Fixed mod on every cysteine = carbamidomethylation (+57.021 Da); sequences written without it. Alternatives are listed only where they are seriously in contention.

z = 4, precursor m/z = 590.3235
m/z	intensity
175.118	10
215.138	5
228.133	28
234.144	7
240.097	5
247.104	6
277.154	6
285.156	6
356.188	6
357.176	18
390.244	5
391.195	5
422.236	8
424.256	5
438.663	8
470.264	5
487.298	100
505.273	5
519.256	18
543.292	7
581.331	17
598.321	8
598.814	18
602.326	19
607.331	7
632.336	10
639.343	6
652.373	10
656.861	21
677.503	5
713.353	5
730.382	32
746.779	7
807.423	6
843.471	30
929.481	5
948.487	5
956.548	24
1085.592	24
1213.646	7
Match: AGVQYILDSVVQELLQDPSKR
Assignment confidence: 99%
Mods: none
Elemental formula: C104H172N28O34
Explained intensity: 83%
Backbone bonds with an ion: 15 of 20
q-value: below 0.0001
Protein match: MAN2B1 (MEDL_35758, A0A8S3SWH9)
Protein positions: 34-54
Organism: Mytilus edulis
Order not shown by the fragments: A1-V3, D8-V10, S19-K20
What each peak is: 175.118 [y(1)]; 390.244 [y(3)]; 487.298 [y(4)]; 602.326 [y(5)]; 730.382 [y(6)]; 843.471 [y(7)]; 422.236 [y(7) 2+]; 956.548 [y(8)]; 1085.592 [y(9)]; 543.292 [y(9) 2+]; 1213.646 [y(10)]; 607.331 [y(10) 2+]; 656.861 [y(11) 2+]; 807.423 [y(14) 2+]; 228.133 [b(3)]; 356.188 [b(4)]; 519.256 [b(5)]; 632.336 [b(6)]; 470.264 [y(4)-NH3]; 713.353 [y(6)-NH3]; 357.176 [y(6)-NH3 2+]; 598.321 [y(10)-H2O 2+]; 598.814 [y(10)-NH3 2+]; 929.481 [b(9)-H2O]; 277.154 [int(YI)]; 285.156 [int(GVQ)]; 391.195 [int(VQY)]

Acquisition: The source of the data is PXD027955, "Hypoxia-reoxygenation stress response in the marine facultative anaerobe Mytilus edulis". The analysed material came from Mytilus edulis. Experimental condition: material: digestive gland mitochondria; extract: phosphoprotein enrichment; treatment: hypoxia-reoxygenation (10 min anoxia, 15 min reoxygenation). The digesting enzyme was trypsin. The mass spectrometer was Q Exactive.